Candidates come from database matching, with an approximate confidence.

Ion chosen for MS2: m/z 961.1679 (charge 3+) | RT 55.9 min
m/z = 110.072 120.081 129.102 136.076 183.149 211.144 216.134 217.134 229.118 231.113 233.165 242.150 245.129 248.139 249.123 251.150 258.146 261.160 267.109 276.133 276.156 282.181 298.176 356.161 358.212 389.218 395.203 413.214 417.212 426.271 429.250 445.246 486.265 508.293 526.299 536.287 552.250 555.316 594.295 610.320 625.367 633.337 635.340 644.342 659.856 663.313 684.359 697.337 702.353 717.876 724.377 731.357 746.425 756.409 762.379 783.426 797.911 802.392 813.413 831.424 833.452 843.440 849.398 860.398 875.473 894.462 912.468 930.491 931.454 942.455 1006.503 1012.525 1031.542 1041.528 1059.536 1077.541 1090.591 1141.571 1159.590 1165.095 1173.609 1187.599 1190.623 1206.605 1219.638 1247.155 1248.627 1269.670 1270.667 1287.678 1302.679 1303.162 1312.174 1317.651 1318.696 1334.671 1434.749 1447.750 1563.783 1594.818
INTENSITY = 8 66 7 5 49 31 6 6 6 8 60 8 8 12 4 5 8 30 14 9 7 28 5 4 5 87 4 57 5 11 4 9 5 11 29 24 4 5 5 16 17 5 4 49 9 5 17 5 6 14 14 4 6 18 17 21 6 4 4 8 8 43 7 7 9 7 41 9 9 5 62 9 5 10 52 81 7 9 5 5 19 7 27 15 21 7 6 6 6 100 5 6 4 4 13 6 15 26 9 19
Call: FIQFPLSKEEVEFPIAYSMVIHEK, 0.99
Chemical formula: C137H205N29O37S; Theoretical neutral mass: 2880.4772 Da; Mass error: +1.6 ppm; Share of listed intensity explained: 82%; Bonds covered: 20 of 23; Source protein: Beta-1,3-galactosyl-O-glycosyl-glycoprotein beta-1,6-N-acetylglucosaminyltransferase 3 (GCNT3, O95395); Taxon: Homo sapiens
Assigned peaks: 276.156 is y2 | 413.214 is y3 | 526.299 is y4 | 625.367 is y5 | 756.409 is y6 | 843.440 is y7 | 1006.503 is y8 | 1077.541 is y9 | 1190.623 is y10 | 1287.678 is y11 | 644.342 is y11++ | 1434.749 is y12 | 717.876 is y12++ | 1563.783 is y13 | 1173.609 is y20++ | 261.160 is b2 | 389.218 is b3 | 536.287 is b4 | 633.337 is b5 | 746.425 is b6 | 833.452 is b7 | 1090.591 is b9 | 1219.638 is b10 | 610.320 is b10++ | 1318.696 is b11 | 659.856 is b11++ | 1447.750 is b12 | 724.377 is b12++ | 1594.818 is b13 | 797.911 is b13++ | 129.102 is y1-H2O | 258.146 is y2-H2O | 395.203 is y3-H2O | 508.293 is y4-H2O | 1059.536 is y9-H2O | 1269.670 is y11-H2O | 635.340 is y11-H2O++ | 1165.095 is y20-NH3++ | 894.462 is b15-NH3++ | 233.165 is a2 | 183.149 is internal PL-CO | 211.144 is internal PL | 216.134 is internal SK | 217.134 is internal FP-CO | 229.118 is internal EV | 242.150 is internal IQ | 245.129 is internal FP | 248.139 is internal QF-CO | 251.150 is internal IH | 267.109 is internal HE | 276.133 is internal QF | 282.181 is internal PIA | 298.176 is internal PLS | 358.212 is internal FPL | 426.271 is internal PLSK | 429.250 is internal FPIA | 445.246 is internal FPLS | 555.316 is internal PLSKE | 663.313 is internal PIAYSM | 684.359 is internal PLSKEE | 110.072 is imm(H) | 120.081 is imm(F) | 136.076 is imm(Y) | 1270.667 is y11-H2O isotope

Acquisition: The sample was obtained from Homo sapiens. Enzyme: trypsin. Method used for fragmentation: HCD.